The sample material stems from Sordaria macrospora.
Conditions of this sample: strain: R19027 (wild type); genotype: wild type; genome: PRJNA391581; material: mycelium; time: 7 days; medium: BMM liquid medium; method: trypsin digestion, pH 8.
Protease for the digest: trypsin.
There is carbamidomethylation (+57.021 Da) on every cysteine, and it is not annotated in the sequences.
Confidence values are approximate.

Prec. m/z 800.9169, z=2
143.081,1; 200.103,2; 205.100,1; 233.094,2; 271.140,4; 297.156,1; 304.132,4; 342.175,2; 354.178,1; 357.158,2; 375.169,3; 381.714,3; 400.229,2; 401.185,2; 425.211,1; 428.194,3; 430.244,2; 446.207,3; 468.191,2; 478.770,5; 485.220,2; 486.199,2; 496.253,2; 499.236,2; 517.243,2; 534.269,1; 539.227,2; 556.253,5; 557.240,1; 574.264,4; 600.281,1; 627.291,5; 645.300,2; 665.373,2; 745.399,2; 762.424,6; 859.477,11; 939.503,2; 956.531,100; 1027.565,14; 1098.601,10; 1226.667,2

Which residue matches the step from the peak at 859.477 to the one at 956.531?
That is a gap of 97.054, so it matches proline (P) (residue mass 97.053).

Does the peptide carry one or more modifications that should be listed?
No.

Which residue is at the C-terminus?
R (arginine).

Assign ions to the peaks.
internal-AA: 143.081
internal-AQ: 200.103
a(2)+: 205.100
b(2)+: 233.094
internal-AAQ: 271.140
internal-APQ: 297.156
b(3)+: 304.132
internal-AAQA: 342.175
b(4)-H2O+: 357.158
b(4)+: 375.169
y(3)+: 400.229
y(8)++: 430.244
y(9)++: 478.770
b(5)-H2O+: 485.220
b(5)-NH3+: 486.199
b(6)-H2O+: 556.253
b(6)-NH3+: 557.240
b(6)+: 574.264
b(7)-H2O+: 627.291
b(7)+: 645.300
y(6)+: 665.373
y(7)-NH3+: 745.399
y(7)+: 762.424
y(8)+: 859.477
y(9)-NH3+: 939.503
y(9)+: 956.531
y(10)+: 1027.565
y(11)+: 1098.601
y(12)+: 1226.667

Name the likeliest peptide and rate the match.
  TMAAQAAPPPPPAPQR	0.99

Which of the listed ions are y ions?
y3, y6, y7, y8, y9, y10, y11 and y12.

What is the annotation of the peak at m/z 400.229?
The ion observed at m/z 400.229 is y(3)+. It represents the last 3 residues (PQR), charge 1+.

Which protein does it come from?
Uncharacterized protein (SMACR_08133, A0A8S8ZDZ7), residues 1008 to 1023.